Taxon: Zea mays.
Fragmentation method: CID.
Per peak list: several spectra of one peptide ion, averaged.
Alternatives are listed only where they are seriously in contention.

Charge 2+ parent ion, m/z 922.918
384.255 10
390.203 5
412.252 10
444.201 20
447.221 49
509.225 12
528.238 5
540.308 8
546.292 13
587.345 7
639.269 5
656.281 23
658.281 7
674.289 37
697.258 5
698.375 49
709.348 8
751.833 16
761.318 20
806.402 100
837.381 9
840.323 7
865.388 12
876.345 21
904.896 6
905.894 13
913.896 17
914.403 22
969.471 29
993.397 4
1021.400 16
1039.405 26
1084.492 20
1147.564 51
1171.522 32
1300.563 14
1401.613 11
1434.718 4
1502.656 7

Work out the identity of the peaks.
ion	m/z
y_7	806.402
y_4	447.221
b_7	674.289
y_10	1171.522
y_8	969.471
b_10	1039.405
b_7-H2O	656.281
precursor-NH3++	914.403
b_9	876.345
b_5	444.201
b_8	761.318
y_9	1084.492
precursor-H2O++	913.896
b_10-H2O	1021.400
y_13++	751.833
y_11	1300.563
y_5	546.292
y_16++	865.388
y_12	1401.613
y_6	709.348
y_13	1502.656
y_3	390.203

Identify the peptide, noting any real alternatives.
{"N[+0.9840]GGLTTESDYPYVGSQR": "99%"}

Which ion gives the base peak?
m/z 806.402, ion y_7, the last 7 residues (PYVGSQR), charge 1+.